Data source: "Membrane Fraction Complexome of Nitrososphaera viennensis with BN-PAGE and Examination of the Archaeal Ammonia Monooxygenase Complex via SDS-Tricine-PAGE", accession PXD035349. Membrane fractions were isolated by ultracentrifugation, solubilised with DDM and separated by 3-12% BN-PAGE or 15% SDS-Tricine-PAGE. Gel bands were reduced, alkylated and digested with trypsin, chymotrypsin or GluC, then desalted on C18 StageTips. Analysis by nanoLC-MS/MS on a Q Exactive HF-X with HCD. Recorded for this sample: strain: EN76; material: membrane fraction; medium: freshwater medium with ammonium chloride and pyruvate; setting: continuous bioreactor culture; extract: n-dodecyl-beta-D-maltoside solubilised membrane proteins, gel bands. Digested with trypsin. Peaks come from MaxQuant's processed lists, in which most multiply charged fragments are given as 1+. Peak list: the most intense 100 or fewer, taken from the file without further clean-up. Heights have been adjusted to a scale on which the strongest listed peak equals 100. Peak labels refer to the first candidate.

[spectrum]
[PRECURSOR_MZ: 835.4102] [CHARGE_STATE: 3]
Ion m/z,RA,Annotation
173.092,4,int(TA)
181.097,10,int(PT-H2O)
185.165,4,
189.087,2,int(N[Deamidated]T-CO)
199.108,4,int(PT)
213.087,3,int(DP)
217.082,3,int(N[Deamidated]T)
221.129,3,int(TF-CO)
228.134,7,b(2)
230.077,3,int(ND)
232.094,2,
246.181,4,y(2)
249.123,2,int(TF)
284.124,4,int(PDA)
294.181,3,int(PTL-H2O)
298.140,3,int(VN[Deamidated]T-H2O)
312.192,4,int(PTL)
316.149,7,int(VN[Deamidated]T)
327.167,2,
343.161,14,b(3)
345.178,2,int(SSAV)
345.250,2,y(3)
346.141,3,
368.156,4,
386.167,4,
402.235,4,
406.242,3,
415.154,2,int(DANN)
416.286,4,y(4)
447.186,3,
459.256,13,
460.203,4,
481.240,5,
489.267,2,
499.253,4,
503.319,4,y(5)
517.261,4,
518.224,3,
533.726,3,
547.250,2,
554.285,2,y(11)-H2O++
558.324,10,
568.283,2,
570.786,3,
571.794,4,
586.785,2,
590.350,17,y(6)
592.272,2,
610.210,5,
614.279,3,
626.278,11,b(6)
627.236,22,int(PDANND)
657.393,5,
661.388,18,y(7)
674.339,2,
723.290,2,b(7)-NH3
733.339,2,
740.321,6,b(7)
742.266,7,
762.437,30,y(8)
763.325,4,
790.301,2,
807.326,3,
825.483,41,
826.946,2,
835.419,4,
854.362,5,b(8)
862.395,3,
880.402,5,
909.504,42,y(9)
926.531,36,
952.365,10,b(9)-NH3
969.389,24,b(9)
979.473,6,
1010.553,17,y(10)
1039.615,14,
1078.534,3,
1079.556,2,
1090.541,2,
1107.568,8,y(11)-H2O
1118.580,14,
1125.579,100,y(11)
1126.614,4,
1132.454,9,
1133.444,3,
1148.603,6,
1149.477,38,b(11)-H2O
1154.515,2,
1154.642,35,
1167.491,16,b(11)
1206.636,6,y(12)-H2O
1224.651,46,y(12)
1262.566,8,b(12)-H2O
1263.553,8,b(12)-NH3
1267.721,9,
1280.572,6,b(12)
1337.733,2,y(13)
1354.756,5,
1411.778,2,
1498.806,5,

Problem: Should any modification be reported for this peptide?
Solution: Yes: deamidation on N14.

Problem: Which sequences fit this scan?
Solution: INDPDANNDPTLVN[Deamidated]TFTASSAVVK
Reliability: almost certain

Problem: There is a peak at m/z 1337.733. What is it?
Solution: It is y(13) at m/z 1337.733: the last 13 residues (LVNTFTASSAVVK), charge 1+.

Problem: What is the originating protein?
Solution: Uncharacterized protein (NVIE_016740, A0A060HS03), residues 212 to 235.

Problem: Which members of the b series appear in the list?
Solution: b2, b3, b6, b7, b8, b9, b11 and b12.

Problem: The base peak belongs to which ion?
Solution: The annotation at m/z 1125.579 is y(11), which stands for the last 11 residues (NTFTASSAVVK), charge 1+.